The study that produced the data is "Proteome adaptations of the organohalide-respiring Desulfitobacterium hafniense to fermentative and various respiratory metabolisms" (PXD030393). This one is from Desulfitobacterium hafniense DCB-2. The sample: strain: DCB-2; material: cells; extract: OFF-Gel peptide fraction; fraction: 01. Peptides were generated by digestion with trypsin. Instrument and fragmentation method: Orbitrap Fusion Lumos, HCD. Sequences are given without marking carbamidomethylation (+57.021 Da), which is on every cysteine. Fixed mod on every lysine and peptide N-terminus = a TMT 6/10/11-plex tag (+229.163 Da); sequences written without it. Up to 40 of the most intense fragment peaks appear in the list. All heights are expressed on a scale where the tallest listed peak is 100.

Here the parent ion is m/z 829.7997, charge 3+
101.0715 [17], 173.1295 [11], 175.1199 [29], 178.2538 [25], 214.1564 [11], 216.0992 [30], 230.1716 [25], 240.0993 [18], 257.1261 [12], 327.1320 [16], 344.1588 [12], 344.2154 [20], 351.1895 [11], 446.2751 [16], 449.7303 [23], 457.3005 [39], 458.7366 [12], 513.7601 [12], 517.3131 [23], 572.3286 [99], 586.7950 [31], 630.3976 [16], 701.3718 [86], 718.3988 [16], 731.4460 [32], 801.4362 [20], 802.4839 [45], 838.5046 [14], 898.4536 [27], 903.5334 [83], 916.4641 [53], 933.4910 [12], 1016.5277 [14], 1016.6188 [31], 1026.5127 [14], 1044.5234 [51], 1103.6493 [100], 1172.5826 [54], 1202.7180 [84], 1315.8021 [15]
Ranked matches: {"NLDEQSQQIVSITATIASIAR": 0.99}
Monoisotopic mass: 2486.3543 Da; Error: +9.2 ppm; Share of listed intensity explained: 82%; Bonds covered: 17 of 20; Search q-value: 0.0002; Protein match: Methyl-accepting chemotaxis sensory transducer (Dhaf_4075, B8FT68); Protein positions: 237-257; Stretches of unproven order: Q5-S6, S18-A20
Identified fragments: {"175.1199": "y1", "446.2751": "y4", "517.3131": "y5", "630.3976": "y6", "731.4460": "y7", "802.4839": "y8", "903.5334": "y9", "1016.6188": "y10", "1103.6493": "y11", "1202.7180": "y12", "1315.8021": "y13", "344.2154": "b1", "457.3005": "b2", "572.3286": "b3", "701.3718": "b4", "916.4641": "b6", "1044.5234": "b7", "1172.5826": "b8", "898.4536": "b6-H2O", "1026.5127": "b7-H2O", "1016.5277": "a7", "216.0992": "QS internal", "257.1261": "QQ internal", "344.1588": "QSQ internal", "101.0715": "immonium Q", "230.1716": "intact tag"}